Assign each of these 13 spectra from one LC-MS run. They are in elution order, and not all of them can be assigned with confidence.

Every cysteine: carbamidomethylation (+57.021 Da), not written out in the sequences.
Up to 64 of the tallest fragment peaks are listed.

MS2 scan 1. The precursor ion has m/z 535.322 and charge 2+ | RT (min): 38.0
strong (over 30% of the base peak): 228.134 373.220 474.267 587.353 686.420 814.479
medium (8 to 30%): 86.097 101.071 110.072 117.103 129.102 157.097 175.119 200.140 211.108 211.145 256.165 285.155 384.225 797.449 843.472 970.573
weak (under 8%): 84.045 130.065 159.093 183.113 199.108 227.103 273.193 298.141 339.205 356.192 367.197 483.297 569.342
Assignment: VGVQVLTPTR 99%
Calculated monoisotopic mass: 1068.6291 Da; Backbone bonds with an ion: 8 of 9; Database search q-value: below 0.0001; Protein match: Molecular chaperone DnaJ (dnaJ, A0ACD4BAN5)
Fragment assignments:
- imm(Q-NH3), 84.045
- imm(L/I), 86.097
- imm(Q), 101.071
- a2, 129.102
- b2, 157.097
- y1, 175.119
- int TP, 199.108
- int VQ-CO, 200.140
- int VQ, 228.134
- b3, 256.165
- int GVQ, 285.155
- y3-NH3, 356.192
- b4-NH3, 367.197
- y3, 373.220
- b4, 384.225
- y4, 474.267
- b5, 483.297
- y5-H2O, 569.342
- y5, 587.353
- y6, 686.420
- y7-NH3, 797.449
- y7, 814.479
- y9, 970.573

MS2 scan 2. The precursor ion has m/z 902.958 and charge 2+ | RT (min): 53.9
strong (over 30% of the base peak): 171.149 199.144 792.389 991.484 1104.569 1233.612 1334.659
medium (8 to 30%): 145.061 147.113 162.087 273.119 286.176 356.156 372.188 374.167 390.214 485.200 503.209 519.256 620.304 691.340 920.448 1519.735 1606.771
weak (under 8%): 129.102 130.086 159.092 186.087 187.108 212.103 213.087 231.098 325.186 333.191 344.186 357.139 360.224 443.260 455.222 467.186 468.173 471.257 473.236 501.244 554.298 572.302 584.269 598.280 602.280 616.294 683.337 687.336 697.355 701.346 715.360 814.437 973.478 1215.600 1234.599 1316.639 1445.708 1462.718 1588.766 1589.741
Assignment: VVSGQTEIAQTATEGWK 99%
Calculated monoisotopic mass: 1803.9003 Da; Backbone bonds with an ion: 15 of 16; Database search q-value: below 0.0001; Protein match: Sugar ABC transporter substrate-binding protein (chvE, A0ACD4B2R9)
Fragment assignments:
- y1-H2O, 129.102
- y1-NH3, 130.086
- int SG, 145.061
- y1, 147.113
- imm(W), 159.092
- a2, 171.149
- int GQ, 186.087
- int VS, 187.108
- b2, 199.144
- int TE-H2O, 213.087
- int TE, 231.098
- int SGQ, 273.119
- b3, 286.176
- b4-H2O, 325.186
- y2, 333.191
- int VSGQ, 372.188
- int SGQT, 374.167
- y3, 390.214
- a5, 443.260
- b5, 471.257
- y4-H2O, 501.244
- y4, 519.256
- b6-H2O, 554.298
- b6, 572.302
- y5, 620.304
- b7-H2O, 683.337
- y6, 691.340
- b7, 701.346
- y7, 792.389
- b8, 814.437
- y8, 920.448
- y9-H2O, 973.478
- y9, 991.484
- y10, 1104.569
- y11-H2O, 1215.600
- y11, 1233.612
- y12-H2O, 1316.639
- y12, 1334.659
- y13, 1462.718
- y14, 1519.735
- y15-H2O, 1588.766
- y15-NH3, 1589.741
- y15, 1606.771

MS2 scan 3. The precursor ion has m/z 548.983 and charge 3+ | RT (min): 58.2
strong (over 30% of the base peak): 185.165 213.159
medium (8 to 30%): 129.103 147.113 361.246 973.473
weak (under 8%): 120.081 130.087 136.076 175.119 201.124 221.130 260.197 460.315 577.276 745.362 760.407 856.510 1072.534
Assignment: LVTFGRDPAVEVTIK 90%
Calculated monoisotopic mass: 1643.9247 Da; Backbone bonds with an ion: 6 of 14; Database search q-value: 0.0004
Fragment assignments:
- imm(F), 120.081
- y1-H2O, 129.103
- y1-NH3, 130.087
- y1, 147.113
- a2, 185.165
- int VT, 201.124
- b2, 213.159
- y2, 260.197
- y3, 361.246
- y4, 460.315
- y8, 856.510

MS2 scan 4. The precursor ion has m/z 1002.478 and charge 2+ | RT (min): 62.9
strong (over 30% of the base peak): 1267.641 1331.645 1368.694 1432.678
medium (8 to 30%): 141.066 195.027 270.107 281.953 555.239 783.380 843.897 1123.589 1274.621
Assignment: GTEANVTGSSGFLAM(+15.99)QYVR 60%
Fragment assignments:
- b2-H2O, 141.066
- b3-H2O, 270.107
- b6-NH3, 555.239
- y6, 783.380
- y10-CH4SO, 1123.589
- y12-CH4SO, 1267.641
- y11, 1274.621
- y12, 1331.645
- y13-CH4SO, 1368.694
- y13, 1432.678

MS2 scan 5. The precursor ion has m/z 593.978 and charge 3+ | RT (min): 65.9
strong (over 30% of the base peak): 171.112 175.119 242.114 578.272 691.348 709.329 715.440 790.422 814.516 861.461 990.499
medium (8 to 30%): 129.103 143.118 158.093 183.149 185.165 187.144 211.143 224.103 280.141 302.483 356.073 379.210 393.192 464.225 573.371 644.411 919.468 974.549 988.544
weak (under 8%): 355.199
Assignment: AAHVADGSPLAVLNASMR 99%
Calculated monoisotopic mass: 1778.9098 Da; Backbone bonds with an ion: 11 of 17; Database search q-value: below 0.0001; Protein match: Phenylalanine--tRNA ligase alpha subunit (pheS, A0A4Y4B6A5)
Fragment assignments:
- int VA-CO, 143.118
- y1-NH3, 158.093
- int VA, 171.112
- y1, 175.119
- int PL-CO, 183.149
- int PL, 211.143
- y4-NH3++, 224.103
- int GSP, 242.114
- b3, 280.141
- int GSPL, 355.199
- b4, 379.210
- y3, 393.192
- y4, 464.225
- y5, 578.272
- y6, 691.348
- b8, 709.329
- y7, 790.422
- y8, 861.461
- b10, 919.468
- y9, 974.549
- b11, 990.499

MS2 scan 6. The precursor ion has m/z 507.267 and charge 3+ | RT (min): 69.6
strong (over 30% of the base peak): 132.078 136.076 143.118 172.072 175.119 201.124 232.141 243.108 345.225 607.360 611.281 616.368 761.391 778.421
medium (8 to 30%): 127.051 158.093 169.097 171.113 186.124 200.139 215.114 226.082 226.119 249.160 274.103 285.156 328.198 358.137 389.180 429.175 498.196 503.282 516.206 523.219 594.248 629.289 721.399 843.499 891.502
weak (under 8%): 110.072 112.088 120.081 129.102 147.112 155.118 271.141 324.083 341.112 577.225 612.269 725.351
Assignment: NQDASLIGNVYLGR 99%
Calculated monoisotopic mass: 1518.7791 Da; Backbone bonds with an ion: 11 of 13; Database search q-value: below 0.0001
Fragment assignments:
- imm(R-NH3), 112.088
- imm(Y), 136.076
- int IG-CO, 143.118
- y1-NH3, 158.093
- int IG, 171.113
- int GN, 172.072
- y1, 175.119
- int SL, 201.124
- a2, 215.114
- b2-NH3, 226.082
- y2, 232.141
- b2, 243.108
- int GNV, 271.141
- int DAS, 274.103
- int IGN, 285.156
- y3-NH3, 328.198
- b3-NH3, 341.112
- y3, 345.225
- b3, 358.137
- b4, 429.175
- b5-H2O, 498.196
- b5, 516.206
- y5, 607.360
- b6-H2O, 611.281
- b6-NH3, 612.269
- b6, 629.289
- y6, 721.399
- b7-NH3, 725.351
- y7-NH3, 761.391
- y7, 778.421
- y8, 891.502

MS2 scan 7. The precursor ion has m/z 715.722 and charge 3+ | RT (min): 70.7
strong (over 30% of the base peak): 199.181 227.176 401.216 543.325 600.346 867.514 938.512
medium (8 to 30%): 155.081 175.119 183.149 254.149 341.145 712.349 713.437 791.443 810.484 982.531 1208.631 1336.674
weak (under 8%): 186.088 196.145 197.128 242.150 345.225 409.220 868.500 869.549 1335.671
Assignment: ILIADHQFPGADGPLGPTAVR 99%
Calculated monoisotopic mass: 2144.1378 Da; Backbone bonds with an ion: 11 of 20; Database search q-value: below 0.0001
Fragment assignments:
- int PG, 155.081
- y1, 175.119
- a2, 199.181
- b2, 227.176
- int PGAD, 341.145
- y3, 345.225
- y5, 543.325
- y6, 600.346
- y7, 713.437
- b7, 791.443
- y8, 810.484
- y9, 867.514
- b8, 938.512
- y10, 982.531
- b13, 1335.671
- b13 13C, 1336.674

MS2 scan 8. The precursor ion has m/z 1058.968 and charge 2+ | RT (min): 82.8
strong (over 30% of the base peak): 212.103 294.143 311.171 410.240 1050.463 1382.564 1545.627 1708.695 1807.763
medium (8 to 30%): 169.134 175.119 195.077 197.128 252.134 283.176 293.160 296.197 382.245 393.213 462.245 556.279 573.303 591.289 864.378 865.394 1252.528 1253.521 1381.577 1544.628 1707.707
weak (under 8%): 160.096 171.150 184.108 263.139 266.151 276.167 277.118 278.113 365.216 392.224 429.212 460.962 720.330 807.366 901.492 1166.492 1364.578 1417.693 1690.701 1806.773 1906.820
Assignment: NPVVYYESDWGSEEWTR 99%
Calculated monoisotopic mass: 2115.9174 Da; Backbone bonds with an ion: 14 of 16; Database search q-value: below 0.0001
Fragment assignments:
- int PV-CO, 169.134
- y1, 175.119
- a2, 184.108
- b2-NH3, 195.077
- int PV, 197.128
- b2, 212.103
- int VY, 263.139
- y2, 276.167
- a3, 283.176
- b3-H2O, 293.160
- b3-NH3, 294.143
- int PVV, 296.197
- b3, 311.171
- a4, 382.245
- b4-H2O, 392.224
- b4-NH3, 393.213
- b4, 410.240
- y3, 462.245
- b5-NH3, 556.279
- b5, 573.303
- y4, 591.289
- y5, 720.330
- y6, 807.366
- y7, 864.378
- y8, 1050.463
- y10, 1252.528
- y10 13C, 1253.521
- y11, 1381.577
- y12, 1544.628
- y13, 1707.707
- y14, 1806.773

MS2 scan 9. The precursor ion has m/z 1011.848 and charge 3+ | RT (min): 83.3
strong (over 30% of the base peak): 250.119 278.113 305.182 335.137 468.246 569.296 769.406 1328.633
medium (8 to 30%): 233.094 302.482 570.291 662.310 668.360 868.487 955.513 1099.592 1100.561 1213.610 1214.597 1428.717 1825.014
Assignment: NYGVDILTSTKVESVVDNGSSVTVTYTGK 90%
Calculated monoisotopic mass: 3032.5190 Da; Backbone bonds with an ion: 12 of 28; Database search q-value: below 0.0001; Protein match: Dihydrolipoyl dehydrogenase (lpdA, A0ACD4B9U1)
Fragment assignments:
- a2, 250.119
- b2, 278.113
- y3, 305.182
- b3, 335.137
- y4, 468.246
- y5, 569.296
- b6, 662.310
- y6, 668.360
- y7, 769.406
- y8, 868.487
- y9, 955.513
- y12, 1213.610
- y13, 1328.633

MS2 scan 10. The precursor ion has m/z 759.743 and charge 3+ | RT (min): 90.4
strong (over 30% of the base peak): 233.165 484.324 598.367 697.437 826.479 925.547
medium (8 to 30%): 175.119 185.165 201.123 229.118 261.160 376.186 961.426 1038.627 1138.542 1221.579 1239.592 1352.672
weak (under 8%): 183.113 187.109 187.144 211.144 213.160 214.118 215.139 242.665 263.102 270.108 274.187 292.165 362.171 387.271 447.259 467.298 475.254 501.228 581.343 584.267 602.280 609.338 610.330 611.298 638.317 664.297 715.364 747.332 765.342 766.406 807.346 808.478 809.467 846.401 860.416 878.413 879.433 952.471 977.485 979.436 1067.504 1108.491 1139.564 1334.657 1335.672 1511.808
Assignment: LFDVYKGEDATLVEVNPLVR 99%
Calculated monoisotopic mass: 2276.2052 Da; Backbone bonds with an ion: 17 of 19; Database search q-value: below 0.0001; Protein match: Succinate--CoA ligase [ADP-forming] subunit beta (sucC, A0AAD3X1V0)
Fragment assignments:
- y1, 175.119
- int LV-CO, 185.165
- int TL-CO, 187.144
- int VE-CO, 201.123
- int PL, 211.144
- int LV, 213.160
- int VN, 214.118
- int TL, 215.139
- int VE, 229.118
- a2, 233.165
- y4++, 242.665
- b2, 261.160
- int FD, 263.102
- y2, 274.187
- int YK, 292.165
- int FDV, 362.171
- b3, 376.186
- y3, 387.271
- a4, 447.259
- y4-NH3, 467.298
- b4, 475.254
- y4, 484.324
- y5-NH3, 581.343
- y5, 598.367
- b11-H2O++, 611.298
- b5, 638.317
- y6, 697.437
- b6, 766.406
- y7, 826.479
- y8, 925.547
- b8, 952.471
- y9, 1038.627
- b9, 1067.504
- b10, 1138.542
- b11-H2O, 1221.579
- b11, 1239.592
- b12-H2O, 1334.657
- b12-H2O 13C, 1335.672
- b12, 1352.672
- y14, 1511.808

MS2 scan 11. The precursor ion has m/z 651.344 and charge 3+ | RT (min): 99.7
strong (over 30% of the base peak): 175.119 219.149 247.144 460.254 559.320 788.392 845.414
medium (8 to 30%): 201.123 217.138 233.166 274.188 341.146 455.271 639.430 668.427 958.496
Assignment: VFLASTVEFLGNDVGEVR 90%
Calculated monoisotopic mass: 1951.0051 Da; Backbone bonds with an ion: 8 of 17; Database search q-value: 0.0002
Fragment assignments:
- y1, 175.119
- int TV, 201.123
- a2, 219.149
- b2, 247.144
- y2, 274.188
- y4, 460.254
- y5, 559.320
- y7, 788.392
- y8, 845.414
- y9, 958.496

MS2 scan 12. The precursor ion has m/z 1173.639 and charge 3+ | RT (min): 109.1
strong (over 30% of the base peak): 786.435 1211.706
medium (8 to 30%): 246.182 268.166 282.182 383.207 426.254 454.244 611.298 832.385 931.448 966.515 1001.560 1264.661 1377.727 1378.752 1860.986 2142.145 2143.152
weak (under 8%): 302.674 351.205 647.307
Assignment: WPVAPDLDAVTVIPLASYDGQVPLSKPAAVSDVK 90%
Calculated monoisotopic mass: 3517.8708 Da; Backbone bonds with an ion: 10 of 33; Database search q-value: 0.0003
Fragment assignments:
- y2, 246.182
- int PVA, 268.166
- int PLA, 282.182
- b3, 383.207
- b4, 454.244
- int PLASYD, 647.307
- y8, 786.435
- y19++, 966.515
- y10, 1001.560
- y12, 1211.706
- b12, 1264.661
- b13, 1377.727
- y18, 1860.986
- y21, 2142.145
- y21 13C, 2143.152

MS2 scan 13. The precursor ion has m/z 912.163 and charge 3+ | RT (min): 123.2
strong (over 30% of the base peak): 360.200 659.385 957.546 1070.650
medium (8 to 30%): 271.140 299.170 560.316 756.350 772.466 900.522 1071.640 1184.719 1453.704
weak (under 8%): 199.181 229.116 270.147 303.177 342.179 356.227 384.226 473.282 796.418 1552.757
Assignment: AIAGAAGEDPEKNVEVLIGQLVSIGGAR 90%
Calculated monoisotopic mass: 2733.4661 Da; Backbone bonds with an ion: 10 of 27; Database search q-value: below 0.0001
Fragment assignments:
- int VE, 229.116
- int AGAA, 271.140
- int IGQ, 299.170
- y3, 303.177
- a5, 356.227
- y4, 360.200
- b5, 384.226
- y5, 473.282
- y6, 560.316
- y7, 659.385
- b9, 756.350
- y8, 772.466
- y9, 900.522
- y10, 957.546

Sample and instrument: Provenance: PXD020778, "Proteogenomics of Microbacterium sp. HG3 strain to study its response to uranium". The biological material was derived from Microbacterium sp. Recorded for this sample: strain: HG3. Proteins were digested with trypsin. Acquisition was done on Q Exactive HF.